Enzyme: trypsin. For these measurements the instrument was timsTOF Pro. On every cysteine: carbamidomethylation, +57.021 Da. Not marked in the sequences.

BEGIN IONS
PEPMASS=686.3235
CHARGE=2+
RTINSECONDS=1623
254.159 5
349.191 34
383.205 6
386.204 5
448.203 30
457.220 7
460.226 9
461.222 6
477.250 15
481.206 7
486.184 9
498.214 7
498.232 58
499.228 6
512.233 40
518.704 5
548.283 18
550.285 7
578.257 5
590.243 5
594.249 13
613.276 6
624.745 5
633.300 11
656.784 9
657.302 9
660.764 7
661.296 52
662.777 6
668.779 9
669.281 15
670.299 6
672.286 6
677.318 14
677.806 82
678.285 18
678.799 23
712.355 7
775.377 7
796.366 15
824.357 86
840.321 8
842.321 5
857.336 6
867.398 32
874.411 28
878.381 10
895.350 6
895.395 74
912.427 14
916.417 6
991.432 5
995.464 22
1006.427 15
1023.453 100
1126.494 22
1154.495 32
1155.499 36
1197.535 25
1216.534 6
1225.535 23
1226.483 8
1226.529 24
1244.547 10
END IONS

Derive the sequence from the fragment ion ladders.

Since the precursor at m/z 686.3235 has charge 2+, its neutral mass is 1370.632 Da.

Series: y; read from: C-terminus; start: water plus a proton (19.018):
y? 349.191: +330.173 = a gap (residues unknown)
y? 477.250: +128.059 = Q
y? 548.283: +71.033 = A
y? 874.411: +326.128 = a mass that would fit Y + Y
From the last y ion to the intact peptide (MH+): 497.23 = a gap (residues unknown)

b series, N-terminal residue first, counted from a proton (1.007):
b2 254.159: +253.152 = a gap that fits P + R (order open)
b3 383.205: +129.046 = E
b4 498.232: +115.027 = D
b5 661.296: +163.064 = Y
b6 824.357: +163.061 = Y
b7 895.395: +71.038 = A
b8 1023.453: +128.058 = Q
b9 1154.495: +131.042 = M
b10 1225.535: +71.040 = A
Subtract the last b ion from the whole peptide (MH+, less water): 128.09 = K

That gives <gap 253.152>EDYYAQMAK; these steps do not settle the rest.

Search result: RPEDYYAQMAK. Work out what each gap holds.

The gap of 253.152 is RP, calculated 253.154.
The whole peptide comes to 1370.629 Da, against 1370.632 measured.

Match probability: 99%
Interpreted peaks:
b2	254.159
y3	349.191
b3	383.205
b7^2	448.203
y4-NH3	460.226
y4	477.250
b4-NH3	481.206
b4	498.232
b8^2	512.233
y5	548.283
b10^2	613.276
a5	633.300
b5	661.296
p-H2O^2	677.318
p-NH3^2	677.806
a6	796.366
b6	824.357
a7	867.398
y7	874.411
b7	895.395
a8	995.464
b8-NH3	1006.427
b8	1023.453
a9	1126.494
b9	1154.495
b9 isotope	1155.499
y10-H2O	1197.535
b10	1225.535
b10 isotope	1226.529